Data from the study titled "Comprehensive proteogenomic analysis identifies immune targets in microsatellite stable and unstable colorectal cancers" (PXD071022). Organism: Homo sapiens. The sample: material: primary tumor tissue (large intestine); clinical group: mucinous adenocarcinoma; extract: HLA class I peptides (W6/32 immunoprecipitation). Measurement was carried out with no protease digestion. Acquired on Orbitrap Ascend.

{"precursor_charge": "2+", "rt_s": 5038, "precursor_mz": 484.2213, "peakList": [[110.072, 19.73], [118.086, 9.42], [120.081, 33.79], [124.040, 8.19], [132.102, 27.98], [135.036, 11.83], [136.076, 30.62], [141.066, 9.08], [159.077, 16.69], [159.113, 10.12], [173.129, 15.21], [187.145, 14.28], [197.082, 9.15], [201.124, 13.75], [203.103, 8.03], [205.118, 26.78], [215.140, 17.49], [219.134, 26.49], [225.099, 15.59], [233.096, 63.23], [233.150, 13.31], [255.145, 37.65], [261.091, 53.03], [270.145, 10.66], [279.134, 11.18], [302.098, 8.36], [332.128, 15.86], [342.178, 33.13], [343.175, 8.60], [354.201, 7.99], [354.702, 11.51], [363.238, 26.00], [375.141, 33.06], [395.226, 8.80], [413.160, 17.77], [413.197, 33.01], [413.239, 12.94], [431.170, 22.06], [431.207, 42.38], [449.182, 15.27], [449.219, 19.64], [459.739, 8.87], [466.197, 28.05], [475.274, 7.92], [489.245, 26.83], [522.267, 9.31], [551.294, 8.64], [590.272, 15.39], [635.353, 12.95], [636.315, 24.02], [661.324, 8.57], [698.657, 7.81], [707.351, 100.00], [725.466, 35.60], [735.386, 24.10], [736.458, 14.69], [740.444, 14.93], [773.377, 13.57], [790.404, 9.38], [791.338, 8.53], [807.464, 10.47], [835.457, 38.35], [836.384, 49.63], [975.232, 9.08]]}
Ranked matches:
- MEAFFSHV (prob. 99%)
Modified residues: none
Molecular formula: C45H62N10O12S
Explained intensity: 32%
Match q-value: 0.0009
Protein: Leucine-rich repeat-containing protein 41 (LRRC41, Q15345)
Location: 129-136
Species: Homo sapiens
Residues whose order the peaks leave open: M1-E2
Assigned peaks: [(707.351, "y6"), (233.096, "a2"), (261.091, "b2"), (255.145, "y2"), (120.081, "immonium F"), (342.178, "y3"), (489.245, "y4"), (636.315, "y5"), (110.072, "immonium H"), (332.128, "b3"), (118.086, "y1")]